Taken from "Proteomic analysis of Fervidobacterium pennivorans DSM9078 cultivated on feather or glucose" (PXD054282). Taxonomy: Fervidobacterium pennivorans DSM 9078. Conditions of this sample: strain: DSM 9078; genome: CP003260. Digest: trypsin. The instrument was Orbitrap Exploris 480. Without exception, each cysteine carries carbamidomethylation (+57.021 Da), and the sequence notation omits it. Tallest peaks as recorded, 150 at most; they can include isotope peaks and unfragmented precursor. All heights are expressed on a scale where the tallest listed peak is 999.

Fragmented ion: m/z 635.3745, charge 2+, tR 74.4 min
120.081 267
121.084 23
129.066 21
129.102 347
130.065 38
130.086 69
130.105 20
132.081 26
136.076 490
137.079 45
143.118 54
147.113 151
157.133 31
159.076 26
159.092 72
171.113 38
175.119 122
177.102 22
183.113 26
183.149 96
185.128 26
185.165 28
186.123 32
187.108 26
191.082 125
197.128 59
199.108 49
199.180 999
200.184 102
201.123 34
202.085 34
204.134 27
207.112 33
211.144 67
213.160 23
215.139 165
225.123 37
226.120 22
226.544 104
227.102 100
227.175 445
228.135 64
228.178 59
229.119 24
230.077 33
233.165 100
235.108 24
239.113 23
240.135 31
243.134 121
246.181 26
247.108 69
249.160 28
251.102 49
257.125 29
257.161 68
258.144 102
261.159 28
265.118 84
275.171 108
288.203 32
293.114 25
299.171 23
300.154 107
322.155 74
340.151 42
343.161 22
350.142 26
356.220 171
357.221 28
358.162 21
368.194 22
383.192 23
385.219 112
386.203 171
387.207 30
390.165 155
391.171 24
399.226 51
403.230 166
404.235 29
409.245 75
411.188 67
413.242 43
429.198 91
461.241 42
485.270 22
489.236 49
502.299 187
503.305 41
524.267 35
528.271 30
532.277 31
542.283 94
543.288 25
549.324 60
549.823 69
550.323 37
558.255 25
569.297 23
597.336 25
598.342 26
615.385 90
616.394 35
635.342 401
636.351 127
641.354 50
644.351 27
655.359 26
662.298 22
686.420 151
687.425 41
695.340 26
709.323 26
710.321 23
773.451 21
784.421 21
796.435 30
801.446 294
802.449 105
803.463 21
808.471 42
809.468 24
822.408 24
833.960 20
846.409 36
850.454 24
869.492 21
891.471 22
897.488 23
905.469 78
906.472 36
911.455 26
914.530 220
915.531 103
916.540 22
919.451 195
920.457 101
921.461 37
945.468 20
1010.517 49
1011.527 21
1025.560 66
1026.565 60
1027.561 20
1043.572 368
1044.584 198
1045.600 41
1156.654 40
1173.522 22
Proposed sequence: LIEIDALVQQK, probability 0.99
Modified residues: none; Theoretical neutral mass: 1268.7340 Da; Precursor error: +0.3 ppm; Bonds covered: 10 of 10; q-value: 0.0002; Protein match: Uncharacterized protein (Ferpe_0931, H9UBZ9); Location: 180-190; Neutral mass: 1268.734 Da
Peak annotations:
- y1, 147.113
- y2, 275.171
- y3, 403.230
- y4, 502.299
- y5, 615.385
- y6, 686.420
- y7, 801.446
- y8, 914.530
- y9, 1043.572
- y10, 1156.654
- b2, 227.175
- b3, 356.220
- b6, 655.359
- y1-H2O, 129.102
- y1-NH3, 130.086
- y2-H2O, 257.161
- y2-NH3, 258.144
- y3-H2O, 385.219
- y3-NH3, 386.203
- y4-NH3, 485.270
- y7-NH3, 784.421
- y9-H2O, 1025.560
- a2, 199.180
- internal-AL-CO, 157.133
- internal-AL, 185.128
- internal-LV-CO, 185.165
- internal-ID-CO, 201.123
- internal-LV, 213.160
- internal-IE-CO, 215.139
- internal-IE-H2O, 225.123
- internal-VQ, 228.135
- internal-ID, 229.119
- internal-IE, 243.134
- internal-QQ, 257.125
- internal-IDA, 300.154
- internal-EID-H2O, 340.151
- internal-EID, 358.162
- internal-DALV, 399.226
- internal-IDAL, 413.242
- internal-EIDA, 429.198
- y1-H2O iso1, 130.105
- a2 iso1, 200.184
- b2 iso1, 228.178
- b3 iso1, 357.221
- y3-NH3 iso1, 387.207
- y3 iso1, 404.235
- y4 iso1, 503.305
- y6 iso1, 687.425
- y7 iso1, 802.449
- y8 iso1, 915.531
- y8 iso2, 916.540
- y9-H2O iso1, 1026.565
- y9-H2O iso2, 1027.561
- y9 iso1, 1044.584